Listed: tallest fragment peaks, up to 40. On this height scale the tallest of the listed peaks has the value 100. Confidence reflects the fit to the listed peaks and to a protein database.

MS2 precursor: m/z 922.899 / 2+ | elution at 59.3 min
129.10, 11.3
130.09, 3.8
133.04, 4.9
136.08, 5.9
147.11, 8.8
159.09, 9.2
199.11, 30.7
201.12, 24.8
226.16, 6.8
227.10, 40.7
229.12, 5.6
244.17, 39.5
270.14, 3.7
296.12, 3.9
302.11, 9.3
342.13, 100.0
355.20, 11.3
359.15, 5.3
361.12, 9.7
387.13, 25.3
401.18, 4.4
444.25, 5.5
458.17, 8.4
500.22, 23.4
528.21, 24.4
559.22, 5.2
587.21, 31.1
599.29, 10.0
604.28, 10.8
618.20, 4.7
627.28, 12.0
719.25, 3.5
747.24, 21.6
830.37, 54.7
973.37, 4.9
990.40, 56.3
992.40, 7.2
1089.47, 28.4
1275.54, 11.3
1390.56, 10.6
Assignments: 147.11 [y1] | 244.17 [y2] | 444.25 [y4] | 604.28 [y5] | 830.37 [y7] | 990.40 [y8] | 1089.47 [y9] | 229.12 [b2] | 129.10 [y1-H2O] | 130.09 [y1-NH3] | 226.16 [y2-H2O] | 355.20 [y3-H2O] | 973.37 [y8-NH3] | 201.12 [a2] | 199.11 [int(PE-CO)] | 227.10 [int(PE)] | 302.11 [int(DW)] | 342.13 [int(PED)] | 361.12 [int(EC[Carbamidomethyl]A)] | 387.13 [int(C[Carbamidomethyl]PE)] | 401.18 [int(DWV)] | 458.17 [int(PEC[Carbamidomethyl]A)] | 528.21 [int(PEDW)] | 587.21 [int(PEC[Carbamidomethyl]AE)] | 627.28 [int(PEDWV)] | 133.04 [imm(C(cam))] | 159.09 [imm(W)]
Matches:
* DLPEDWVC[Carbamidomethyl]PEC[Carbamidomethyl]AEPK - 99%
Modified residues: carbamidomethylation on C8 and carbamidomethylation on C11
Chemical formula: C79H117N19O28S2
Monoisotopic mass: 1843.7757 Da
Intensity explained: 83%
Bonds covered: 8 of 14
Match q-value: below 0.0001
Protein match: Cyclohex-1-ene-1-carbonyl-CoA dehydrogenase (FUT82_13575, A0A0B7GZ80)
Location: 618-632

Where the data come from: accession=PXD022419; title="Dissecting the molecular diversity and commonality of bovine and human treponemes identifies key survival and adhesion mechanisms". Sample conditions: material: cell pellet. Proteins were subjected to digestion with trypsin. The instrument was Q Exactive.